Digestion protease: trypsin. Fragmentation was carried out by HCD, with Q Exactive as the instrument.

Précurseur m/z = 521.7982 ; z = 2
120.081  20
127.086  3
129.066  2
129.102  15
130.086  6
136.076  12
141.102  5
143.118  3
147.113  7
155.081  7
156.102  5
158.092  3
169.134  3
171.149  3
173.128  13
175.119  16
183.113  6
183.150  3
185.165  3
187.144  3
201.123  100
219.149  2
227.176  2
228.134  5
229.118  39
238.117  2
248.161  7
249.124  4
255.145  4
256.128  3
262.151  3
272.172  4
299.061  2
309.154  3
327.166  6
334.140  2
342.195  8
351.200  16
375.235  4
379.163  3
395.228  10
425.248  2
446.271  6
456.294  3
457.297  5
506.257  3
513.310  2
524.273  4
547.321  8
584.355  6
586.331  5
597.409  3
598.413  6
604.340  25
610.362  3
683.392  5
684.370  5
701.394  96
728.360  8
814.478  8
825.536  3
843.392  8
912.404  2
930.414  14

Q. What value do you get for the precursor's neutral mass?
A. 1041.582 Da [(m/z − 1.00728) × 2].

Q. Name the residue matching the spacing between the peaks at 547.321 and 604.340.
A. That is a gap of 57.019, so it matches glycine (G) (residue mass 57.021).

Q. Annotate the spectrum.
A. 175.119 y1 | 262.151 y2 | 375.235 y3 | 446.271 y4 | 547.321 y5 | 604.340 y6 | 701.394 y7 | 351.200 y7++ | 814.478 y8 | 229.118 b2 | 158.092 y1-NH3 | 586.331 y6-H2O | 684.370 y7-NH3 | 342.195 y7-H2O++ | 201.123 a2 | 127.086 internal PG-CO | 155.081 internal PG | 227.176 internal IL | 238.117 internal PGT-H2O | 256.128 internal PGT | 327.166 internal PGTA

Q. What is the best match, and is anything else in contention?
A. DILPGTAISR
Match confidence: high